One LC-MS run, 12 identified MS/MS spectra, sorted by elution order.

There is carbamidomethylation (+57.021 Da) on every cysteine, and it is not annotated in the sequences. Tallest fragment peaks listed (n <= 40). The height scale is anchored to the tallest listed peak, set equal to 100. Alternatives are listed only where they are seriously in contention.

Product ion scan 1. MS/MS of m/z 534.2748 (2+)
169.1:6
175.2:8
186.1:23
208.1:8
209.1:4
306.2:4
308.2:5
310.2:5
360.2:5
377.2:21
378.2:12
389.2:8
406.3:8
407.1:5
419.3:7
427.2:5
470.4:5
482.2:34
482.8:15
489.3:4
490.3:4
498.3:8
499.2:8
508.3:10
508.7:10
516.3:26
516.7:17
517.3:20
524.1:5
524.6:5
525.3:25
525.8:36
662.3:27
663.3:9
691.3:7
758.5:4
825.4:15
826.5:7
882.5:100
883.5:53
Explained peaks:
m/z 175.2: y1
m/z 377.2: y3
m/z 662.3: y6
m/z 825.4: y7
m/z 882.5: y8
m/z 186.1: b2
m/z 406.3: b4
m/z 691.3: b7
m/z 360.2: y3-NH3
m/z 516.3: y5-NH3
m/z 169.1: b2-NH3
m/z 389.2: b4-NH3
m/z 525.3: parent-H2O++
m/z 663.3: y6 M+1
m/z 826.5: y7 M+1
m/z 883.5: y8 M+1
Best match: GKGYEGVTTR
ID confidence: firm
Theoretical neutral mass: 1066.5407 Da | Mass error: -5.3 ppm | Bonds covered: 5 of 9

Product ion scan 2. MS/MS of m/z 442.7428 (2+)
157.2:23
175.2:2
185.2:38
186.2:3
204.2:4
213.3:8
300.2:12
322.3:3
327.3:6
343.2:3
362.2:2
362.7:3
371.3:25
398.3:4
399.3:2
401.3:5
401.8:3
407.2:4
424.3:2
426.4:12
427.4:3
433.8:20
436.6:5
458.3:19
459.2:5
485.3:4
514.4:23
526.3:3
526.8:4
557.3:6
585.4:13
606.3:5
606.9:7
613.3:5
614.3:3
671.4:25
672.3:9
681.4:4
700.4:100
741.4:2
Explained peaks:
m/z 204.2: y2
m/z 514.4: y5
m/z 585.4: y6
m/z 700.4: y7
m/z 185.2: b2
m/z 300.2: b3
m/z 371.3: b4
m/z 681.4: b7
m/z 157.2: a2
m/z 343.2: a4
m/z 433.8: parent-H2O++
Best match: ALDAPNVGK
ID confidence: firm
Theoretical neutral mass: 883.4763 Da | Mass error: -6.0 ppm | Bonds covered: 4 of 8

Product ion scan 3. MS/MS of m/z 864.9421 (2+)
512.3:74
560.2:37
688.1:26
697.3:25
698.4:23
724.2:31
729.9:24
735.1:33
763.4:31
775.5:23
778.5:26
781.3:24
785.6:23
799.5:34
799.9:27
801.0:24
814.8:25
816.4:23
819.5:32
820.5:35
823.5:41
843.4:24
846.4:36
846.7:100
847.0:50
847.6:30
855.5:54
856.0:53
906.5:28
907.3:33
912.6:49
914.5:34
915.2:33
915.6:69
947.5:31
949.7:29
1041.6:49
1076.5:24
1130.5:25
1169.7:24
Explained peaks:
m/z 512.3: y4
m/z 799.5: y7
m/z 912.6: y8
m/z 1041.6: y9
m/z 1169.7: y10
m/z 560.2: b7
m/z 856.0: parent-H2O++
Best match: ATSSAAAQELTSVHTVR
ID confidence: firm
Theoretical neutral mass: 1727.8802 Da | Mass error: -6.1 ppm | Bonds covered: 5 of 16

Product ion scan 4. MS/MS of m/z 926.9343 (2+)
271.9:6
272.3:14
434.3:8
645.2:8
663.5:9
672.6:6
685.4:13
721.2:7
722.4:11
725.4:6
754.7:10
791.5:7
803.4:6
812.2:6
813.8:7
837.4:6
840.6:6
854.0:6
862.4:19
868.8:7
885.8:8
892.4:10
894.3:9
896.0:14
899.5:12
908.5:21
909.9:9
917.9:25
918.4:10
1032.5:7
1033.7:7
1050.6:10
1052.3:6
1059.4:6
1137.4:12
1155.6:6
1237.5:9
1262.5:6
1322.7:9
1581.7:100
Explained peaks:
m/z 434.3: y4
m/z 663.5: y7
m/z 892.4: y10
m/z 1050.6: y12
m/z 1137.4: y13
m/z 1322.7: y16
m/z 645.2: b8
m/z 272.3: b3-H2O
m/z 862.4: a11
m/z 917.9: parent-H2O++
Best match: MSAAGLGGASSAASASAAATDK
ID confidence: good
Theoretical neutral mass: 1851.8633 Da | Mass error: -5.0 ppm | Bonds covered: 7 of 21

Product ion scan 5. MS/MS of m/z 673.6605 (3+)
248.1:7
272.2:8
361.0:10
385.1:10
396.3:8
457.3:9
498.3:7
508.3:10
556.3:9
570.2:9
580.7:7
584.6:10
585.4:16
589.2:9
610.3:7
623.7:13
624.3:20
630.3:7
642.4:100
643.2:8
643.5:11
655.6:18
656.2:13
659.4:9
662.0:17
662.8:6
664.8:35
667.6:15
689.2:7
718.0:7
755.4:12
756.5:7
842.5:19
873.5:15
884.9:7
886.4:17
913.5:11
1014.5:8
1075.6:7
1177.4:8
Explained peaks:
m/z 248.1: y2
m/z 385.1: y3
m/z 498.3: y4
m/z 585.4: y5
m/z 642.4: y6
m/z 755.4: y7
m/z 842.5: y8
m/z 913.5: y9
m/z 457.3: y9++
m/z 884.9: y18++
m/z 1177.4: b12
m/z 589.2: b12++
m/z 689.2: b14++
m/z 718.0: b15++
m/z 886.4: b18++
m/z 623.7: b13-H2O++
m/z 756.5: y7 M+1
Best match: YSDASHASSSLASLGSLHTK
ID confidence: good
Theoretical neutral mass: 2017.9705 Da | Mass error: -5.4 ppm | Bonds covered: 9 of 19

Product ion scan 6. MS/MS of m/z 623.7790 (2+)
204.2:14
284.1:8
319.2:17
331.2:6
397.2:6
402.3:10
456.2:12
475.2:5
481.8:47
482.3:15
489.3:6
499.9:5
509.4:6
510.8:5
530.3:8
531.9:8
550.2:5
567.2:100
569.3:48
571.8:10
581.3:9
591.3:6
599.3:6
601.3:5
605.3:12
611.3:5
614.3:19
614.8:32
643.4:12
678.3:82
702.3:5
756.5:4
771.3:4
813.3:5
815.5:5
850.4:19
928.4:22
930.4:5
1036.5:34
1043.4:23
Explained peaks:
m/z 204.2: y2
m/z 319.2: y3
m/z 581.3: y5
m/z 678.3: y6
m/z 850.4: y8
m/z 1036.5: y10
m/z 567.2: y11++
m/z 397.2: b4
m/z 569.3: b6
m/z 813.3: b8
m/z 928.4: b9
m/z 1043.4: b10
m/z 614.8: parent-H2O++
Best match: LPGEGDPFDDGK
ID confidence: firm
Theoretical neutral mass: 1245.5513 Da | Mass error: -6.3 ppm | Bonds covered: 8 of 11

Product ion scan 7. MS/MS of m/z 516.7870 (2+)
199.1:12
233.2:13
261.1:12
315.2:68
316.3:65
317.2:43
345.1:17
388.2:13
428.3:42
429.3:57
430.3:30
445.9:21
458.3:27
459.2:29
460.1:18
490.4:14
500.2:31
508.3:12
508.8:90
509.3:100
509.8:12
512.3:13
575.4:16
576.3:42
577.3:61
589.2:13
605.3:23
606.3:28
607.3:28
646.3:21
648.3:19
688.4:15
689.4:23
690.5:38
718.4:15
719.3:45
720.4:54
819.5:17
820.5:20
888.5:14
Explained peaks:
m/z 315.2: y3
m/z 428.3: y4
m/z 575.4: y5
m/z 688.4: y6
m/z 888.5: y8
m/z 345.1: b4
m/z 458.3: b5
m/z 605.3: b6
m/z 718.4: b7
m/z 508.8: parent-NH3++
Best match: GSAELFLPAK
ID confidence: firm
Theoretical neutral mass: 1031.5651 Da | Mass error: -5.5 ppm | Bonds covered: 5 of 9

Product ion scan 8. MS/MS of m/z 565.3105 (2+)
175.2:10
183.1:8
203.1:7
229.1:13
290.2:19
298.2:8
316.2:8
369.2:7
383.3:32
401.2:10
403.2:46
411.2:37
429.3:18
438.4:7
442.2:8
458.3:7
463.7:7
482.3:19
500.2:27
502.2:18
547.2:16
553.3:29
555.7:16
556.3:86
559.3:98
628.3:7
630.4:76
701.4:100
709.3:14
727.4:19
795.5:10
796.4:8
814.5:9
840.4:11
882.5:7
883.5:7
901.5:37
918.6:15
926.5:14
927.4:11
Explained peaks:
m/z 175.2: y1
m/z 290.2: y2
m/z 403.2: y3
m/z 502.2: y4
m/z 559.3: y5
m/z 630.4: y6
m/z 701.4: y7
m/z 814.5: y8
m/z 901.5: y9
m/z 229.1: b2
m/z 316.2: b3
m/z 429.3: b4
m/z 500.2: b5
m/z 628.3: b7
m/z 727.4: b8
m/z 840.4: b9
m/z 298.2: b3-H2O
m/z 411.2: b4-H2O
m/z 482.3: b5-H2O
m/z 553.3: b6-H2O
m/z 709.3: b8-H2O
m/z 401.2: a4
m/z 556.3: parent-H2O++
Best match: LDSIAAGVLDR
ID confidence: firm
Theoretical neutral mass: 1128.6139 Da | Mass error: -6.6 ppm | Bonds covered: 9 of 10

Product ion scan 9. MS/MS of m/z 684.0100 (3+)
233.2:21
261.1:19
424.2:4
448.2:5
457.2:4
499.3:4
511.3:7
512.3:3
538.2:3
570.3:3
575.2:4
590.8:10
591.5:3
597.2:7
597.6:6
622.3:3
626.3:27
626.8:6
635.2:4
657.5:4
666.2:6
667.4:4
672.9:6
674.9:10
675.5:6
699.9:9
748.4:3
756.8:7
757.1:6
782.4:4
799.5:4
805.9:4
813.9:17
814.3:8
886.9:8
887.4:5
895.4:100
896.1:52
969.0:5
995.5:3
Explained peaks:
m/z 448.2: y9++
m/z 590.8: y12++
m/z 626.3: y13++
m/z 699.9: y14++
m/z 756.8: y15++
m/z 813.9: y16++
m/z 969.0: y18++
m/z 261.1: b2
m/z 424.2: b3
m/z 538.2: b4
m/z 799.5: b6
m/z 782.4: b6-NH3
m/z 233.2: a2
m/z 895.4: y9 or y17++
Best match: LFYNNFASVVANGGHVNAR
ID confidence: good
Theoretical neutral mass: 2049.0181 Da | Mass error: -4.8 ppm | Bonds covered: 8 of 18

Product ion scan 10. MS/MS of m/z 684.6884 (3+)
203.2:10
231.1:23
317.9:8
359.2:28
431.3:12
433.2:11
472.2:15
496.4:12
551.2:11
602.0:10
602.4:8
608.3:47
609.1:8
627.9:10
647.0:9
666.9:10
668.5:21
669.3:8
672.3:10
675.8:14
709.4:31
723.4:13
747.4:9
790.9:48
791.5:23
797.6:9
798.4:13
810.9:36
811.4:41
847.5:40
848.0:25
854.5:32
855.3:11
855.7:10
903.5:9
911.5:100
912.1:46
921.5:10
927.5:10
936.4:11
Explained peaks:
m/z 798.4: y6
m/z 927.5: y7
m/z 747.4: y12++
m/z 790.9: y13++
m/z 847.5: y14++
m/z 911.5: y15++
m/z 608.3: y15+++
m/z 231.1: b2
m/z 359.2: b3
m/z 472.2: b4
m/z 627.9: b11++
m/z 203.2: a2
Best match: MVQLSRPNAQEFLEVYK
ID confidence: good
Theoretical neutral mass: 2051.0510 Da | Mass error: -3.7 ppm | Bonds covered: 6 of 16

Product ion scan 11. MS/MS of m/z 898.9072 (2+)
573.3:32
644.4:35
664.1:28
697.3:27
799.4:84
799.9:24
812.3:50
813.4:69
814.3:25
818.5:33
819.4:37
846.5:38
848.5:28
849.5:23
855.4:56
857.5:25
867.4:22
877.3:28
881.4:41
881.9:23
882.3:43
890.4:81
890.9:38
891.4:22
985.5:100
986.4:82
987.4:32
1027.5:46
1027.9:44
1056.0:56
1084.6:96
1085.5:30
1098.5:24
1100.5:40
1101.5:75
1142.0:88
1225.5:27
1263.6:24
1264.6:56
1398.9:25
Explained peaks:
m/z 573.3: y5
m/z 644.4: y6
m/z 985.5: y9
m/z 1100.5: y10
m/z 1263.6: y11
m/z 697.3: b5
m/z 812.3: b6
Best match: LSWM[+15.9949]YDPEDAGDIIR
ID confidence: good
Theoretical neutral mass: 1795.8087 Da | Mass error: -4.9 ppm | Bonds covered: 5 of 14

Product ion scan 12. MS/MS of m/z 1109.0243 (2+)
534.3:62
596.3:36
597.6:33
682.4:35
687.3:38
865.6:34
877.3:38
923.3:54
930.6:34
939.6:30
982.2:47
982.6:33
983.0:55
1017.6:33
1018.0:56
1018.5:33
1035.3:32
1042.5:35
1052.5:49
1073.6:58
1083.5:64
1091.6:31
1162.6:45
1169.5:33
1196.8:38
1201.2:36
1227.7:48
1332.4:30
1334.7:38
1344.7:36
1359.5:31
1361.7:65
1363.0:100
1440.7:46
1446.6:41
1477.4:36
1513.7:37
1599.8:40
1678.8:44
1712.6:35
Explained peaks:
m/z 596.3: y6
m/z 1083.5: y11
m/z 1196.8: y12
m/z 1599.8: y16
m/z 930.6: y18++
m/z 1678.8: b16
Best match: EDLFICGSVLSNSAQGFSSAK
ID confidence: good
Theoretical neutral mass: 2216.0419 Da | Mass error: -3.6 ppm | Bonds covered: 6 of 20

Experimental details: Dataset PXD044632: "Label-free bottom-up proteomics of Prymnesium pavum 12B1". This one is from Prymnesium parvum. Sample conditions: strain: 12B1; material: lyophilized cell pellet; extract: tryptic peptides (urea/SDS lysate). The protein sample was treated with trypsin for digestion. Fragment spectra were generated by CID and measured on Orbitrap Fusion. The fragment scans are low resolution (about ±0.5 m/z).